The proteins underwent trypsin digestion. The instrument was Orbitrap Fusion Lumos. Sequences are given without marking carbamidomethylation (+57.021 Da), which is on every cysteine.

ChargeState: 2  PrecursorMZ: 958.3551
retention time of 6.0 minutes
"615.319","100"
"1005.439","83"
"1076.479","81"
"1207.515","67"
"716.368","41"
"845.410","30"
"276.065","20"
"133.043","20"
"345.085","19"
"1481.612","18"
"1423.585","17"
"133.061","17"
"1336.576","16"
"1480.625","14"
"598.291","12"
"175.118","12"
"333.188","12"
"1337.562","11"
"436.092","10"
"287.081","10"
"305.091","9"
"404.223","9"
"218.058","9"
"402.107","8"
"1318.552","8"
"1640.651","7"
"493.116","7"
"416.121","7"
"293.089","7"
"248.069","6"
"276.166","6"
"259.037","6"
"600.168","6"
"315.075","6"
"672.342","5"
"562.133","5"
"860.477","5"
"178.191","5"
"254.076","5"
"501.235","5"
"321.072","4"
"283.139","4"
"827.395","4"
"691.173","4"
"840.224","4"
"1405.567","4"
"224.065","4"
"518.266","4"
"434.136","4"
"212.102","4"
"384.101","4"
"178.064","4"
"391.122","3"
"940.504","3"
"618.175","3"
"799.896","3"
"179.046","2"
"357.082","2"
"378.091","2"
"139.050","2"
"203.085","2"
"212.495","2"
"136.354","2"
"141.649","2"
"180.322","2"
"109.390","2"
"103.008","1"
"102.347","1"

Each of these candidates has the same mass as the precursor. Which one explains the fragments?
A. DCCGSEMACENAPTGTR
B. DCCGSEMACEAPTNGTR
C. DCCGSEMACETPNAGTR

Best fit: C

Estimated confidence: 0.99
Matched peaks: y6 615.319, y9 1005.439, y10 1076.479, y11 1207.515, y7 716.368, y8 845.410, b2 276.065, C(cam) immonium 133.043, y13 1423.585, y14 1480.625, y6-NH3 598.291, y1 175.118, y3 333.188, b3 436.092, int(CGS-H2O) 287.081, int(CGS) 305.091, y4 404.223, int(CG) 218.058, y12-H2O 1318.552, y15 1640.651, b4 493.116, a2 248.069, y2 276.166, b5-H2O 562.133, y5-NH3 501.235, int(PNA) 283.139, y8-H2O 827.395, b6-H2O 691.173, b7 840.224, y13-H2O 1405.567, y5 518.266, int(CGSE) 434.136, int(PN) 212.102, int(CCG) 378.091, int(MA) 203.085